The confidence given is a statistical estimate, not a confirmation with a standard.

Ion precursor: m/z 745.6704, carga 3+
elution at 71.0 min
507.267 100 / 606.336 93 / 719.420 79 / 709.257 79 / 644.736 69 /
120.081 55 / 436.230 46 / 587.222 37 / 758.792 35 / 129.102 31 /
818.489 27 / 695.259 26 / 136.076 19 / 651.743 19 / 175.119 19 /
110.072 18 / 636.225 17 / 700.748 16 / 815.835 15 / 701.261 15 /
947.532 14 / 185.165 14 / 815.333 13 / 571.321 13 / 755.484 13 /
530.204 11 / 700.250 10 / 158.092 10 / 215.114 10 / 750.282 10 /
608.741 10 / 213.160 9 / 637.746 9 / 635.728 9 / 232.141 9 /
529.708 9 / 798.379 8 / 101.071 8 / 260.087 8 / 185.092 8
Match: DGSLNYIEENDEVLVAGFGR with a calcium ion in place of two protons (+37.947 Da) (unlocalised) (0.40)
Annotated peaks: 507.267 -> y5 | 606.336 -> y6 | 719.420 -> y7 | 120.081 -> immonium F | 436.230 -> y4 | 818.489 -> y8 | 136.076 -> immonium Y | 175.119 -> y1 | 947.532 -> y9 | 185.165 -> internal VL-CO | 158.092 -> y1-NH3 | 215.114 -> y2-NH3 | 213.160 -> internal VL | 232.141 -> y2 | 260.087 -> b3

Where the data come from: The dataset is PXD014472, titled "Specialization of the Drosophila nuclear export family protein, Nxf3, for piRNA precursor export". Sample source (organism): Drosophila melanogaster. Sample details: strain: w1118; material: ovary; genotype: wild type (control); time: 3-5 days old; treatment: Nxf3 immunoprecipitation; extract: anti-Nxf3 immunoprecipitate, on-bead trypsin digest. The protease used was trypsin. Setup: Q Exactive HF, HCD.